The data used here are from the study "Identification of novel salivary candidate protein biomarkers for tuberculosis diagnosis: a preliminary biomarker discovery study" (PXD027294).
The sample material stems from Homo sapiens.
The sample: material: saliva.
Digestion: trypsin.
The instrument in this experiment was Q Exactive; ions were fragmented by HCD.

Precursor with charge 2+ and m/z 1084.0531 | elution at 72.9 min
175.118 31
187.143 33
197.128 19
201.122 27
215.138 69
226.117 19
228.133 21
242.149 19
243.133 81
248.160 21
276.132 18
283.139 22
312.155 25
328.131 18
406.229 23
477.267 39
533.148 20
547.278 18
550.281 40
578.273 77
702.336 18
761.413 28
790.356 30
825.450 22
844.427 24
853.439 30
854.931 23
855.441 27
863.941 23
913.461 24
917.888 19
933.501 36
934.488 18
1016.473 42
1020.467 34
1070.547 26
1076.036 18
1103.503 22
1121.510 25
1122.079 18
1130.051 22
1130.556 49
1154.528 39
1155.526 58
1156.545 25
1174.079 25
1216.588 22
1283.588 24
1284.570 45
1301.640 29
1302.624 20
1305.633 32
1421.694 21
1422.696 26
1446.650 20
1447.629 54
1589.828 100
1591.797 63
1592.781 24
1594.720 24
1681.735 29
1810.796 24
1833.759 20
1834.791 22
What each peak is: {"y2+ +TK": 248.16, "y4+ +GT": 406.23, "y5+ +A": 477.27, "y8+ +GQV": 761.41, "y10+ +AT": 933.50, "y16+": 1589.83, "y17++ +H": 863.94, "b3+ +C[Pyro-carbamidomethyl]LA": 328.13, "b5+ +IH": 578.27, "b7+ +PD": 790.36, "b9+ +MV": 1020.47, "b10+ +T": 1121.51, "b12+ +IA": 1305.63, "y17-H2O++": 854.93, "y17-NH3++": 855.44, "b10-H2O+": 1103.50, "b11-H2O+": 1216.59, "a5+": 550.28, "internal-VAG": 228.13}
Sequence: C[Pyro-carbamidomethyl]LAIHPDMVTIATGQVAGTTK
Probability correct: 70%